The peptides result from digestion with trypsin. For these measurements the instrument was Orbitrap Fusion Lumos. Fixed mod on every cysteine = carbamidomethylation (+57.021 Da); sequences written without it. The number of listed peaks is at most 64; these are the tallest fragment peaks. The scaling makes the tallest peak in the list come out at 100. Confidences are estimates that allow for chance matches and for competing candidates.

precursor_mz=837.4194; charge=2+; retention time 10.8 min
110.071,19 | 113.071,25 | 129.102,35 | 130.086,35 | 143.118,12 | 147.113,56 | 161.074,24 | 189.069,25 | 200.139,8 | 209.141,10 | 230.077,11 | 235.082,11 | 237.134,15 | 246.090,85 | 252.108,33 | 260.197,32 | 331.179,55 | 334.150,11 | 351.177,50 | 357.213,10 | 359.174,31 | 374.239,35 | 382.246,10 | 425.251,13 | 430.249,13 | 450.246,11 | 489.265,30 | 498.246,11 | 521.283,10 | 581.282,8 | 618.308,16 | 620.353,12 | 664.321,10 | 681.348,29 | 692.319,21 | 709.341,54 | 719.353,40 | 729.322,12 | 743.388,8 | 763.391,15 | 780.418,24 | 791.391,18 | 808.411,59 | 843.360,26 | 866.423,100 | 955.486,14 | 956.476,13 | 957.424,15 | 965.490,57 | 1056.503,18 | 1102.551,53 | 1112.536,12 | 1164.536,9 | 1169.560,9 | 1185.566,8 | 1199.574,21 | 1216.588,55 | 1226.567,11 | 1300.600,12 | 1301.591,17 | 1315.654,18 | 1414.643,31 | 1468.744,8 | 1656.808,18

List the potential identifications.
{"GMGLVNHVFTEDNLK": "confident"}

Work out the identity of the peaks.
110.071  immonium H
129.102  y1-H2O
130.086  y1-NH3
147.113  y1
161.074  a2
189.069  b2
209.141  HV-CO internal
230.077  DN internal
237.134  HV internal
246.090  b3
252.108  NH internal
260.197  y2
331.179  a4
351.177  VNH internal
357.213  y3-NH3
359.174  b4
374.239  y3
450.246  VNHV internal
489.265  y4
498.246  NHVF internal
618.308  y5
681.348  a7
692.319  b7-NH3
709.341  b7
719.353  y6
743.388  y13++
780.418  a8
791.391  b8-NH3
808.411  b8
866.423  y7
955.486  b9
965.490  y8
1102.551  y9
1185.566  b11
1199.574  y10-NH3
1216.588  y10
1300.600  b12
1315.654  y11
1414.643  b13
1468.744  y13-NH3

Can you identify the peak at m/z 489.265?
The identity of the m/z 489.265 peak is y4: the last 4 residues (DNLK), charge 1+.

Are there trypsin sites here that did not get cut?
Missed cleavages: none.

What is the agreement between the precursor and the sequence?
Using the theoretical m/z of 837.4194, one obtains an error of 0.0 ppm.